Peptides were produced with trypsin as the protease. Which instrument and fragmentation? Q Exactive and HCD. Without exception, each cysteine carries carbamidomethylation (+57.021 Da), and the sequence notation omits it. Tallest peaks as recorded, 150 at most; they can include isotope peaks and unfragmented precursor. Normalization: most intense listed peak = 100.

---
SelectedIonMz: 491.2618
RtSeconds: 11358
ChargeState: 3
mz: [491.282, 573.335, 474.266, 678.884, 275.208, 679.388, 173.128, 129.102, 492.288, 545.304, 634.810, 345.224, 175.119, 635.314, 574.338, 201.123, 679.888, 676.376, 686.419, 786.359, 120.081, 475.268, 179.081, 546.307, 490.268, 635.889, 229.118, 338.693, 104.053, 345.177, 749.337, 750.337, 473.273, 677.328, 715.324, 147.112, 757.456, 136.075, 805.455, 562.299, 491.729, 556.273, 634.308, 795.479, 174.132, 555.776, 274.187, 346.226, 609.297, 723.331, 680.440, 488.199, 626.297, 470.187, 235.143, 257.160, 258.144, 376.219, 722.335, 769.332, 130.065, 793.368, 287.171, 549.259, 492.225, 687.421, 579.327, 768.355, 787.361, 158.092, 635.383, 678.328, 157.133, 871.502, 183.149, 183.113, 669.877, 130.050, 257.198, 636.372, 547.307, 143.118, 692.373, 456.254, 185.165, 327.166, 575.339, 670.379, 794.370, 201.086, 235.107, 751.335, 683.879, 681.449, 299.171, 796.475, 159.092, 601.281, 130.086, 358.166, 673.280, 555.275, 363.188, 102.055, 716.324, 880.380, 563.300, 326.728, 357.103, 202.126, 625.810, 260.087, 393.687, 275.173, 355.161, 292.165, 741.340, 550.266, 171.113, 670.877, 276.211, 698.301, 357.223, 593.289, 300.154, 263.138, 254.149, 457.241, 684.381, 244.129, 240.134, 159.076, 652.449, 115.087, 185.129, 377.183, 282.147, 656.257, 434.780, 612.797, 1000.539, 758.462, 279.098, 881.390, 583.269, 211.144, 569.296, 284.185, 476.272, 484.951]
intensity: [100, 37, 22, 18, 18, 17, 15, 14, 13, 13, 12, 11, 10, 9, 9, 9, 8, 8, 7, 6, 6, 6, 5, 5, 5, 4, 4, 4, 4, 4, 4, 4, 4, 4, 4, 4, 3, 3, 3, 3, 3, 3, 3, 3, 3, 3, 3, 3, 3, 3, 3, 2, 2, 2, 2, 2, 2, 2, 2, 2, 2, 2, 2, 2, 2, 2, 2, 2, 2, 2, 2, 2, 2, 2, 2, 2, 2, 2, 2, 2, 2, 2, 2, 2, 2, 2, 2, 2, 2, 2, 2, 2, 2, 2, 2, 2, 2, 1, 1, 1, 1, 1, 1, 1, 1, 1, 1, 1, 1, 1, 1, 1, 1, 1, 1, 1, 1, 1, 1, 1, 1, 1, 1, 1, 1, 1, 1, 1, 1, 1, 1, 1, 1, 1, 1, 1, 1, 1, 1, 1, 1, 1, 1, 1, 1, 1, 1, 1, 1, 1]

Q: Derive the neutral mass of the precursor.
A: By the relation M = (m/z − 1.00728) × 3, M is 1470.764 Da.

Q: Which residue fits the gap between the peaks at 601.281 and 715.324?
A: Delta = 114.043; match: asparagine (N) (residue mass 114.043).

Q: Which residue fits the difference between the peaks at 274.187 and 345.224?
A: The distance between the peaks is 71.037, which fits the residue mass of alanine (A), 71.037.

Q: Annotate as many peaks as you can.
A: y1 175.119, y2 274.187, y3 345.224, y4 474.266, y5 573.335, y5^2+ 287.171, y6 686.419, y7 757.456, y8 871.502, b2 229.118, b5 488.199, b6 601.281, b7 715.324, b8 786.359, y1-NH3 158.092, y2-NH3 257.160, y4-H2O 456.254, y4-NH3 457.241, b5-H2O 470.187, b6-H2O 583.269, b7-NH3 698.301, b8-H2O 768.355, b8-NH3 769.332, a2 201.123, GSL-H2O internal 240.134, GSL internal 258.144, DGS internal 260.087, VEA-H2O internal 282.147, LNA internal 299.171, VEA internal 300.154, Imm-E 102.055, a2 iso1 202.126, y3 iso1 346.226, y4 iso1 475.268, y4 iso2 476.272, y5 iso1 574.338, y5 iso2 575.339, y6 iso1 687.421, b7 iso1 716.324, y7 iso1 758.462, b8 iso1 787.361

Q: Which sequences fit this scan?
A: LDDGSLNAIVEAVR [almost certain, 99%]
Looks chimeric with: LSLRPLLDWTQK (3+), giving y1 147.112, y2 275.173, y3 376.219, y4 562.299, y5 677.328, b6 680.440, y8 1000.539